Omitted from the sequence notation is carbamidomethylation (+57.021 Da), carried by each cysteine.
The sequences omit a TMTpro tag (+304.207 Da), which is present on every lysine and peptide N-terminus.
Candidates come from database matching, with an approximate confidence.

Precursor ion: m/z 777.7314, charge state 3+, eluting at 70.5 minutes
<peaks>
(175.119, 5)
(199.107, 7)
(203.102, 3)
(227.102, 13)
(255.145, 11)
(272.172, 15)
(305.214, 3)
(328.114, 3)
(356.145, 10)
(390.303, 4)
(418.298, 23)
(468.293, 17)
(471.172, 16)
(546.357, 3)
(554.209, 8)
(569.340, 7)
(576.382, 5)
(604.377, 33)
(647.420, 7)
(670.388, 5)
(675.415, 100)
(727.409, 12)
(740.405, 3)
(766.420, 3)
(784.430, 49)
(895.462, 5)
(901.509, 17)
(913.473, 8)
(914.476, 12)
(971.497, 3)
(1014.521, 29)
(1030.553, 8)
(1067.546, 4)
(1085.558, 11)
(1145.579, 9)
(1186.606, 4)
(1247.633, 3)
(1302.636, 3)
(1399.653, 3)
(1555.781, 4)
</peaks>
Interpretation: LWAPEEDTATEGGTTPVPR, confident, 99%
Calculated mass: 2330.1715 Da; Precursor error: +0.4 ppm; Backbone bonds with an ion: 16 of 18; Measured neutral mass: 2330.172 Da; Order not fixed by the main ion series: P4-E5, P16-V17
Fragment ions: y1 = 175.119; int. TP = 199.107; int. TT = 203.102; int. PE = 227.102; y2-NH3 = 255.145; y2 = 272.172; tag ion = 305.214; int. PEE = 356.145; a1 = 390.303; b1 = 418.298; y4 = 468.293; int. PEED = 471.172; y5 = 569.340; a2 = 576.382; b2 = 604.377; a3 = 647.420; y6 = 670.388; b3 = 675.415; y7 = 727.409; y8-H2O = 766.420; y8 = 784.430; y9-H2O = 895.462; b5 = 901.509; y9 = 913.473; y10 = 1014.521; b6 = 1030.553; y11-H2O = 1067.546; y11 = 1085.558; b7 = 1145.579; y12 = 1186.606

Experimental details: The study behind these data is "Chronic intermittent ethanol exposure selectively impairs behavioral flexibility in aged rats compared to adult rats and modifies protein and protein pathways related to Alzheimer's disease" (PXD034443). The sample material stems from Rattus norvegicus. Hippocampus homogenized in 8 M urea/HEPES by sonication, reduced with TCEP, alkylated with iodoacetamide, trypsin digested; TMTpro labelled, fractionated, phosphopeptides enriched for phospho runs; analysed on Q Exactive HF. The sample: material: hippocampus; time: young adult (8 weeks old at start); tmt mix: ethanol gavage and water gavage rats; fraction: 19. The enzyme used for digestion was trypsin. The instrument used was Q Exactive HF.